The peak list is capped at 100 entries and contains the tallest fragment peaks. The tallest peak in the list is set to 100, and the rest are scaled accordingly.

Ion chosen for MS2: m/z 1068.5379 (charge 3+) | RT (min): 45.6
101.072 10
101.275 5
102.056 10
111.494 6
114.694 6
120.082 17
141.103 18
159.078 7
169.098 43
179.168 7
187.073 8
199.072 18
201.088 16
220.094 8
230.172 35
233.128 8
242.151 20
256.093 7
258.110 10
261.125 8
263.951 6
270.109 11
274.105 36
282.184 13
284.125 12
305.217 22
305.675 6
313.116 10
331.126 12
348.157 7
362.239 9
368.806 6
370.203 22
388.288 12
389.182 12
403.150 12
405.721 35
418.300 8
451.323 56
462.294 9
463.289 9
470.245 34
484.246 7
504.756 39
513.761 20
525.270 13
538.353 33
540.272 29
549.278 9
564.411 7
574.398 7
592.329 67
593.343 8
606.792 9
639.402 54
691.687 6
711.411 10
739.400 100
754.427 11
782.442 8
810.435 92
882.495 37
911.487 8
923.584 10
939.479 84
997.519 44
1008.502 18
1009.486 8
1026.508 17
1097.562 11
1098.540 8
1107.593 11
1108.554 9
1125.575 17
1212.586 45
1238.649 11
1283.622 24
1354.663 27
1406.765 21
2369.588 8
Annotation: y1 +K[TMTpro] = 451.323, y2 +S = 538.353, y3 +T = 639.402, y4 +D = 754.427, y6 +AG = 882.495, y7 +D = 997.519, y8 +Q = 1125.575, y9 +L = 1238.649, y11 +PA = 1406.765, b1 +[TMTpro]-G = 362.239, b2 +T = 463.289, b3 +E = 592.329, b4 +F = 739.400, b5 +A = 810.435, b6 +E = 939.479, b7 +S = 1026.508, b8 +A = 1097.562, b9 +D = 1212.586, b10 +A = 1283.622, b11 +A = 1354.663, y8-NH3 = 1108.554, b7-H2O = 1008.502, a5 = 782.442, a6 = 911.487, internal-PA-CO = 141.103, internal-SA = 159.078, internal-PA = 169.098, internal-AD = 187.073, internal-AE = 201.088, internal-LQ = 242.151, internal-SAD-H2O = 256.093, internal-ADA = 258.110, internal-SAD = 274.105, internal-PAL = 282.184, internal-DPA = 284.125, internal-QSD-H2O = 313.116, internal-QSD = 331.126, internal-EFA = 348.157, internal-ESAD = 403.150, internal-PALQD = 525.270, Imm-Q = 101.072, Imm-E = 102.056, Imm-F = 120.082, cleaved tag = 305.217
Candidate: [TMTpro]-GTEFAESADAALQSDPALQDAGDTSK[TMTpro] (0.99)
PTMs: a TMTpro tag on the N-terminus and a TMTpro tag on K26
Monoisotopic mass: 3202.5763 Da
Precursor mass error: +4.9 ppm
Explained intensity: 71%
Cleavages seen: 20 of 25
Source protein: Glycophorin-C (Gypc, Q78HU7)
Position in protein: 65-90
Organism: Mus musculus
Neutral mass: 3202.592 Da
Order not shown by the fragments: L12-D15, P16-A17, A21-G22

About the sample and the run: Species: Mus musculus. Conditions of this sample: material: medial prefrontal cortex. The proteins were cleaved with trypsin. Data were collected on Orbitrap Fusion Lumos.